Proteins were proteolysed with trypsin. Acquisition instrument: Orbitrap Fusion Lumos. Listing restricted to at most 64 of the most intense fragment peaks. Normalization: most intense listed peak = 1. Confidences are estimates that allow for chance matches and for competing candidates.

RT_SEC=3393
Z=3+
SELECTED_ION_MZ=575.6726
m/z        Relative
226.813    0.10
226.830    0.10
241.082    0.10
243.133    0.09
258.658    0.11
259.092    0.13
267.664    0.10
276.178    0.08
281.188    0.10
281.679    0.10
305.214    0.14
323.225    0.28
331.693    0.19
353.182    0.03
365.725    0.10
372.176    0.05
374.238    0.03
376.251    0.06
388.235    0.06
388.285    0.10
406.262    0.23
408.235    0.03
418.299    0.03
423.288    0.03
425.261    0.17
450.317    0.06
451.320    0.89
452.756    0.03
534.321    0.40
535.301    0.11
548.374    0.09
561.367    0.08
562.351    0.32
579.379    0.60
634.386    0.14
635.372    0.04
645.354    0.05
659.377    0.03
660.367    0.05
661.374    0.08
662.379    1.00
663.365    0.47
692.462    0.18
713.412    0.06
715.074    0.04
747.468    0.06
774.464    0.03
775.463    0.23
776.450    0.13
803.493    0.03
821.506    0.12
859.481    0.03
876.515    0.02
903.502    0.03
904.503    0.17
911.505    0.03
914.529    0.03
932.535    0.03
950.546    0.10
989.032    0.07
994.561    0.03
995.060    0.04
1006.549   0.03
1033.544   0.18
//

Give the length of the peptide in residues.
Its length is 9 residues.

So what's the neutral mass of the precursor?
The calculation (m/z − 1.00728) × 3 returns 1723.996 Da.

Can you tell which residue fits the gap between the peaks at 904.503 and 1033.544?
Delta = 129.041; match: glutamate (E) (residue mass 129.043).

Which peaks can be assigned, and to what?
451.320 [y1 +K(tmtpro)] | 579.379 [y2 +Q] | 692.462 [y3 +L] | 821.506 [y4 +E] | 950.546 [y5 +E] | 406.262 [b1 +(tmtpro)-T] | 534.321 [b2 +Q] | 662.379 [b3 +Q] | 775.463 [b4 +I] | 904.503 [b5 +E] | 1033.544 [b6 +E] | 561.367 [y2-H2O] | 562.351 [y2-NH3] | 281.679 [y2-NH3 2+] | 803.493 [y4-H2O] | 932.535 [y5-H2O] | 645.354 [b3-NH3] | 634.386 [a3] | 747.468 [a4] | 876.515 [a5] | 241.082 [internal EE-H2O] | 243.133 [internal IE] | 259.092 [internal EE] | 372.176 [internal IEE] | 305.214 [tag ion]

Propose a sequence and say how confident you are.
{"(tmtpro)-TQQIEELQK(tmtpro)": "confident"}

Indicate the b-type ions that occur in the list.
b1, b2, b3, b4, b5 and b6.